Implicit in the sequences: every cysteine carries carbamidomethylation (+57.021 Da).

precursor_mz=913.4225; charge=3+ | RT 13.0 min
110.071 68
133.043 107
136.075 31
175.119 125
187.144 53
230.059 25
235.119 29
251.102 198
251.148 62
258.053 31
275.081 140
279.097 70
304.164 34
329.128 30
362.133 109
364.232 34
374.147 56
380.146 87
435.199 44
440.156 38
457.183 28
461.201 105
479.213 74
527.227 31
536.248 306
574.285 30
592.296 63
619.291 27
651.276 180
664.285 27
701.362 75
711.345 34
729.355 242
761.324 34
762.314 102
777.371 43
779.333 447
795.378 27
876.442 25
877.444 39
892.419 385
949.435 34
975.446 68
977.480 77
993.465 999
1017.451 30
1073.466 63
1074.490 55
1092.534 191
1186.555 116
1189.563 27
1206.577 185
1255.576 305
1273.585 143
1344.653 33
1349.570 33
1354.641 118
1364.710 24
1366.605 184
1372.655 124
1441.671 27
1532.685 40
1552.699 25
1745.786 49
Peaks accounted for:
| m/z | ion |
|---|---|
| 175.12 | y1 |
| 304.16 | y2 |
| 435.20 | y3 |
| 536.25 | y4 |
| 651.28 | y5 |
| 779.33 | y6 |
| 892.42 | y7 |
| 993.47 | y8 |
| 1092.53 | y9 |
| 1206.58 | y10 |
| 1366.61 | y11 |
| 1552.70 | y13 |
| 279.10 | b2 |
| 380.15 | b3 |
| 479.21 | b4 |
| 592.30 | b5 |
| 729.36 | b6 |
| 1073.47 | b9 |
| 1186.56 | b10 |
| 1273.59 | b11 |
| 1372.66 | b12 |
| 1532.69 | b13 |
| 1745.79 | b15 |
| 761.32 | y6-H2O |
| 762.31 | y6-NH3 |
| 975.45 | y8-H2O |
| 1349.57 | y11-NH3 |
| 362.13 | b3-H2O |
| 461.20 | b4-H2O |
| 574.29 | b5-H2O |
| 711.35 | b6-H2O |
| 1255.58 | b11-H2O |
| 1354.64 | b12-H2O |
| 251.10 | a2 |
| 701.36 | a6 |
| 1344.65 | a12 |
| 235.12 | internal HP |
| 251.15 | internal LH |
| 275.08 | internal CN |
| 374.15 | internal VCN |
| 110.07 | immonium H |
| 133.04 | immonium C(cam) |
| 136.08 | immonium Y |
Candidates:
  DYTVLHPSCLSVCNVTIQDTMER - 99%
PTMs: only the fixed ones
Molecular formula: C114H184N32O40S3
Explained intensity: 89%
Cleavages seen: 19 of 22
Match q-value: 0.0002

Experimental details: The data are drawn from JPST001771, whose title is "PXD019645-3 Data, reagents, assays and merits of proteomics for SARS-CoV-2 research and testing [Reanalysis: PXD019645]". Sample conditions: material: cells. For digestion, trypsin was used. The spectra were recorded on Orbitrap Fusion Lumos.